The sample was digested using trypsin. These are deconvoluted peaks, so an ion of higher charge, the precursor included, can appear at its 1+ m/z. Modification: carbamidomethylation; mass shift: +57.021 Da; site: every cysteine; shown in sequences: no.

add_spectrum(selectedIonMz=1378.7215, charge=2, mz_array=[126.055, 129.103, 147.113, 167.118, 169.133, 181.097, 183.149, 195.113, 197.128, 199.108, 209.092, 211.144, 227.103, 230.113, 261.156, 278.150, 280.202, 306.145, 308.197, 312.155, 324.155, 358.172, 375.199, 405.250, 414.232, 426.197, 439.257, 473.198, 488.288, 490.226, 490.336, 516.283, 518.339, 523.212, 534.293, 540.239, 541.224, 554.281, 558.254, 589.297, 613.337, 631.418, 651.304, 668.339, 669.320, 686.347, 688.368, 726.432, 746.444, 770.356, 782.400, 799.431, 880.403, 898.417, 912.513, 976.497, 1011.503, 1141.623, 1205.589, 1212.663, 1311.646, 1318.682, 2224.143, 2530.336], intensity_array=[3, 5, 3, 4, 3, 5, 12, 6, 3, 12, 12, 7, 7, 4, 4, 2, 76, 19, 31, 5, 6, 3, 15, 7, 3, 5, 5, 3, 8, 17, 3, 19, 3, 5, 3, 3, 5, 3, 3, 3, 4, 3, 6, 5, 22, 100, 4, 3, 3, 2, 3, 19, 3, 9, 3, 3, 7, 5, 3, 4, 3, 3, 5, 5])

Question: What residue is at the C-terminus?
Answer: It is lysine (K).

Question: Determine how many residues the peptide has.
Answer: Residue count: 25.

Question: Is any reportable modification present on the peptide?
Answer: Negative.

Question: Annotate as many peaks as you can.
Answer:
  129.103 y1-H2O
  147.113 y1
  167.118 internal PP-CO
  169.133 internal PV-CO
  183.149 internal PI-CO
  195.113 internal PP
  197.128 internal PV
  199.108 a2
  209.092 b2-H2O
  211.144 internal PI
  227.103 b2
  230.113 internal TQ
  261.156 y2
  306.145 b3-H2O
  308.197 internal PPI
  312.155 internal PVD
  324.155 b3
  358.172 y3-NH3
  375.199 y3
  405.250 internal PPPI
  414.232 internal TQIA
  426.197 internal PVDN
  439.257 internal PLID
  473.198 y4-NH3
  490.226 y4
  516.283 b5-H2O
  534.293 b5
  540.239 internal PVDNN
  554.281 internal PLIDD
  589.297 y5
  613.337 b6-H2O
  631.418 internal PPIPLI
  668.339 y6-H2O
  669.320 y6-NH3
  686.347 y6
  782.400 y7-NH3
  799.431 y7
  912.513 y8
  1141.623 y10
  1212.663 y11
  2530.336 y23

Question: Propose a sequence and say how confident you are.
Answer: EPPPIPLIDDDTQIATQIIPVDNNK
Confidence: 99%

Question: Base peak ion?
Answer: At m/z 686.347: y6, corresponding to the last 6 residues (PVDNNK), charge 1+.

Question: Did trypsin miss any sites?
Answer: Zero.

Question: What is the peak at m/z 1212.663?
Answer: That peak, m/z 1212.663, is y11: the last 11 residues (ATQIIPVDNNK), charge 1+.

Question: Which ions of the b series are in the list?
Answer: b2, b3 and b5.